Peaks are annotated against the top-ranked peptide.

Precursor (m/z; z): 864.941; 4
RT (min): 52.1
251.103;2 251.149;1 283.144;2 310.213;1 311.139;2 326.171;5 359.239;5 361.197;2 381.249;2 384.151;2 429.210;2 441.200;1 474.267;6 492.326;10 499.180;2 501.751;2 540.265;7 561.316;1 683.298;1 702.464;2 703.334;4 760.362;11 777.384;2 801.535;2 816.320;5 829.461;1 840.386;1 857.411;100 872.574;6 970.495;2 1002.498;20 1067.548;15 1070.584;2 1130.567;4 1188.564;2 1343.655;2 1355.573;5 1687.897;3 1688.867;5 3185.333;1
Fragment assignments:
359.239: y3
474.267: y4
703.334: y6
760.362: y7
857.411: y8
429.210: y8++
970.495: y9
1067.548: y10
492.326: b4
702.464: b6
801.535: b7
872.574: b8
1687.897: b15
840.386: y8-NH3
251.149: internal LH
310.213: internal PIV
326.171: internal PLD
381.249: internal PIVA
384.151: internal PGND
441.200: internal DPDL
499.180: internal PGNDD
540.265: internal PDLVD
Putative peptide: KLHIPIVAPLDTNC[Carbamidomethyl]DPDLVDYPIPGNDDAIR (90%)
Mods: carbamidomethylation on C14; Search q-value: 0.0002; Protein: Small ribosomal subunit protein uS2 (rpsB, P56009); Neutral mass: 3455.735 Da; Order taken from the database: K1-I4, P5-I6, P9-D15, P16-Y21, N26-D27, A29-R31

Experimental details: Sample details: organism: Helicobacter pylori. Enzymatic digestion was performed using trypsin.